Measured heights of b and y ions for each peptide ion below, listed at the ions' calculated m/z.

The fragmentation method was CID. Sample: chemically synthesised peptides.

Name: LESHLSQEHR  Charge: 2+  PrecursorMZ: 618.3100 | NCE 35
175.119 4 y1
243.134 3 b2
290.658 2 b5²⁺
312.178 30 y2
328.659 2 y5²⁺
330.166 4 b3
385.201 4 y6²⁺
398.203 1 b7²⁺
441.220 13 y3
453.731 33 y7²⁺
462.725 1 b8²⁺
467.225 13 b4
497.247 100 y8²⁺
531.254 6 b9²⁺
561.768 13 y9²⁺
569.279 16 y4
580.309 35 b5
656.311 77 y5
667.341 4 b6
769.395 46 y6
795.400 7 b7
906.454 8 y7
924.442 26 b8
993.486 11 y8
1061.501 18 b9
1122.529 2 y9

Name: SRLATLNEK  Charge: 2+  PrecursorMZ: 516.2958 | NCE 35
147.113 4 y1
244.140 11 b2
276.155 26 y2
321.700 2 b6²⁺
338.187 5 y6²⁺
357.224 14 b3
378.722 2 b7²⁺
390.198 31 y3
394.729 1 y7²⁺
428.262 33 b4
443.243 22 b8²⁺
503.282 19 y4
529.309 38 b5
604.330 13 y5
642.393 90 b6
675.367 8 y6
756.436 88 b7
788.451 7 y7
885.479 100 b8

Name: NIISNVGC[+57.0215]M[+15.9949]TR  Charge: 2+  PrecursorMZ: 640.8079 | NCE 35
228.134 23 b2
276.167 6 y2
341.218 37 b3
423.202 7 y3
427.186 2 y7²⁺
428.250 9 b4
470.702 2 y8²⁺
527.244 65 y9²⁺
542.293 6 b5
583.233 21 y4
583.786 5 y10²⁺
698.383 5 b7
739.323 28 y6
853.365 28 y7
858.414 3 b8
940.398 100 y8
1005.449 6 b9
1053.482 81 y9
1106.497 9 b10

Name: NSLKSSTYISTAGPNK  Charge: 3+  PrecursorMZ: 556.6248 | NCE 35
315.166 11 b3
337.677 16 y7²⁺
358.208 16 y3
394.219 16 y8²⁺
415.230 100 y4
441.222 16 b8²⁺
475.751 11 y9²⁺
486.267 47 y5
497.764 84 b9²⁺
541.280 37 b10²⁺
587.315 53 y6
591.804 5 b11²⁺
627.322 63 b12²⁺
655.833 32 b13²⁺
674.347 74 y7
718.373 11 b7
733.896 16 y14²⁺
761.381 16 b15²⁺
787.431 11 y8
881.436 42 b8
994.520 11 b9

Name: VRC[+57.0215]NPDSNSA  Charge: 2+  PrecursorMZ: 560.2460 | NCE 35
177.087 2 y2
256.177 2 b2
291.130 2 y3
378.162 2 y4
415.185 2 b7²⁺
416.207 1 b3
472.206 20 b8²⁺
493.189 4 y5
510.712 4 y9²⁺
515.722 100 b9²⁺
530.250 38 b4
590.242 27 y6
627.303 2 b5
704.285 2 y7
742.330 19 b6
829.362 13 b7
864.315 6 y8
943.405 23 b8

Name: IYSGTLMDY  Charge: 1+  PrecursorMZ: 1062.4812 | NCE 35
364.187 4 b3
428.149 4 y3
522.256 12 b5
541.233 7 y4
635.340 50 b6
642.280 3 y5
699.302 8 y6
766.380 34 b7
786.334 41 y7
881.407 100 b8
949.397 5 y8

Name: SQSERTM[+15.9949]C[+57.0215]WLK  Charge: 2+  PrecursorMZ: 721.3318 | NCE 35
591.737 1 b9²⁺
606.307 1 y4
613.786 1 y9²⁺
648.279 1 b10²⁺
677.816 1 y10²⁺
689.321 100 b6
836.357 1 b7
996.387 1 b8
1182.467 3 b9
1295.551 4 b10

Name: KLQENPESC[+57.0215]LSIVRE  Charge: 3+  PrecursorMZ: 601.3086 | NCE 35
242.186 2 b2
302.177 2 y5²⁺
304.162 21 y2
355.695 2 b6²⁺
358.719 4 y6²⁺
370.245 4 b3
403.230 51 y3
420.217 9 b7²⁺
438.734 5 y7²⁺
463.733 8 b8²⁺
482.250 10 y8²⁺
499.287 8 b4
516.314 33 y4
543.748 11 b9²⁺
546.771 14 y9²⁺
595.298 3 y10²⁺
603.346 3 y5
613.330 13 b5
643.806 45 b11²⁺
652.319 2 y11²⁺
700.348 40 b12²⁺
716.430 17 y6
749.882 45 b13²⁺
780.870 2 y13²⁺
827.933 100 b14²⁺
837.412 2 y14²⁺
839.426 8 b7
876.461 5 y7
926.458 4 b8
963.493 10 y8
1086.488 5 b9
1199.573 2 b10

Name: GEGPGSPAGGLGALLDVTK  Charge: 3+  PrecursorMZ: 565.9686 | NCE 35
187.071 5 b2
244.093 4 b3
248.160 5 y2
288.174 4 y5²⁺
344.716 19 y6²⁺
347.229 5 y3
380.234 7 y7²⁺
398.167 2 b5
408.745 31 y8²⁺
462.256 48 y4
465.287 8 y9²⁺
485.199 3 b6
493.798 3 y10²⁺
522.308 7 y11²⁺
557.827 24 y12²⁺
575.340 100 y5
582.252 3 b7
606.353 2 y13²⁺
649.869 1 y14²⁺
653.289 7 b8
678.380 5 y15²⁺
688.424 78 y6
710.310 3 b9
726.906 4 y16²⁺
755.417 13 y17²⁺
759.461 19 y7
767.332 3 b10
816.483 48 y8
819.938 2 y18²⁺
880.416 13 b11
929.567 2 y9
937.437 4 b12
1008.474 5 b13

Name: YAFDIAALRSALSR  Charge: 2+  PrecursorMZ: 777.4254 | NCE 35
235.108 2 b2
375.235 1 y3
437.267 1 y8²⁺
446.272 2 y4
472.785 3 y9²⁺
497.203 6 b4
511.277 2 b9²⁺
529.327 100 y10²⁺
533.304 11 y5
586.841 5 y11²⁺
610.287 2 b5
660.375 4 y12²⁺
681.324 1 b6
695.894 3 y13²⁺
752.361 2 b7
865.445 2 b8
873.526 1 y8
944.564 2 y9
1021.547 4 b9
1179.616 3 b11
1292.700 4 b12
1379.732 7 b13

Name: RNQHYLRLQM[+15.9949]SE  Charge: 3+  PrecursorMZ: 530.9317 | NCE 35
235.092 12 y2
268.638 16 b4²⁺
350.170 20 b5²⁺
382.128 8 y3
399.210 8 b3
406.712 8 b6²⁺
446.731 6 y7²⁺
484.762 31 b7²⁺
510.186 100 y4
536.269 22 b4
541.304 6 b8²⁺
596.793 6 y9²⁺
605.334 75 b9²⁺
623.271 4 y5
660.822 6 y10²⁺
678.851 49 b10²⁺
699.332 6 b5
722.367 51 b11²⁺
779.372 8 y6
892.456 14 y7
1055.519 6 y8

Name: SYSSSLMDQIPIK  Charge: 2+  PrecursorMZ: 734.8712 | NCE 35
251.103 5 b2
260.197 3 y2
338.135 5 b3
357.250 100 y3
425.167 2 b4
470.334 28 y4
479.276 1 y8²⁺
512.199 6 b5
566.308 1 y10²⁺
598.392 21 y5
609.824 21 y11²⁺
625.283 12 b6
691.355 5 y12²⁺
713.419 48 y6
756.323 5 b7
844.460 58 y7
871.350 13 b8
957.544 28 y8
999.409 16 b9
1044.576 12 y9
1112.493 86 b10
1131.608 10 y10
1209.546 4 b11
1218.640 23 y11
1322.630 23 b12